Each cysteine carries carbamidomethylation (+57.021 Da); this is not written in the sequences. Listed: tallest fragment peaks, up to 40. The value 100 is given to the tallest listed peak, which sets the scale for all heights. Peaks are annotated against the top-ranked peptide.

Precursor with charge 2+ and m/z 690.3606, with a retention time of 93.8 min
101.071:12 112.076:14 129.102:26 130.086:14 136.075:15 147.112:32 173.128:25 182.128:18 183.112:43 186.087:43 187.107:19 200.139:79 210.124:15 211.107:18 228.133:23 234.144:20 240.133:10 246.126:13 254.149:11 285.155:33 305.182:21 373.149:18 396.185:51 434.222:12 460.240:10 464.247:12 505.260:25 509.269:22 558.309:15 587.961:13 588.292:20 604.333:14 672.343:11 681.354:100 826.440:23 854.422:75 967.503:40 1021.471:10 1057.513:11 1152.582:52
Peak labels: 147.112 y1, 234.144 y2, 305.182 y3, 434.222 y4, 505.260 y5, 604.333 y6, 854.422 y8, 967.503 y9, 1152.582 y11, 228.133 b2, 285.155 b3, 129.102 y1-H2O, 130.086 y1-NH3, 210.124 b2-H2O, 211.107 b2-NH3, 396.185 b4-NH3, 509.269 b5-NH3, 672.343 b6-NH3, 1057.513 b10-H2O, 101.071 a1, 200.139 a2, 681.354 precursor-H2O++, 186.087 internal GQ, 187.107 internal SV, 136.075 Imm-Y
Candidates: {"QVGQLYSVAEASK": "99%"}
Modified residues: none | Error: -1.9 ppm | Intensity explained: 75%

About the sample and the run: Origin (species): Homo sapiens. These are HCD spectra.